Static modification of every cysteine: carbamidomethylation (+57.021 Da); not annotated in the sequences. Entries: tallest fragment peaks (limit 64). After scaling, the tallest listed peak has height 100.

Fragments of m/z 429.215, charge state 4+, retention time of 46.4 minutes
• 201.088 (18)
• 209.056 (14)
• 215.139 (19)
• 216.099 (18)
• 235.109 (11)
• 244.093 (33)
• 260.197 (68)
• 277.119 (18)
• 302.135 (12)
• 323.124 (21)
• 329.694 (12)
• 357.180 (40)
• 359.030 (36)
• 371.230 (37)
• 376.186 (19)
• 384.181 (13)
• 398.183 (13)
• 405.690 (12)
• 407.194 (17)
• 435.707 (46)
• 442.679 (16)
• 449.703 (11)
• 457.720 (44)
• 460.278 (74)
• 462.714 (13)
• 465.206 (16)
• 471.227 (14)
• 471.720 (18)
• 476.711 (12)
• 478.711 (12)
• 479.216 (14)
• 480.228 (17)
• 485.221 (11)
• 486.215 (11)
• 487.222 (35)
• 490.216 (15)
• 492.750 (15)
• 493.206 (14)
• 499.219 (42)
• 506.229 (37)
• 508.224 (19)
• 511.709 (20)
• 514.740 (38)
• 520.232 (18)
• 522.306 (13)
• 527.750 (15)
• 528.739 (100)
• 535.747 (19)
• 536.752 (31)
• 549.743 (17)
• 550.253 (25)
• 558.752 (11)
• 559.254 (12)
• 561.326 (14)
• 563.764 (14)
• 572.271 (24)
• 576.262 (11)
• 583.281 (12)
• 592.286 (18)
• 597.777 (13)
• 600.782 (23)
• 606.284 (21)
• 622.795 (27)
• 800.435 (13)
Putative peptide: unidentified

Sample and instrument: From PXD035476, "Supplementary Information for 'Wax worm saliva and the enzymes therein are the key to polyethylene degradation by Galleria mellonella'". Derived from Galleria mellonella. Sample conditions: material: saliva; time: larva; medium: beeswax. The protease used was trypsin. Instrument used: Q Exactive HF.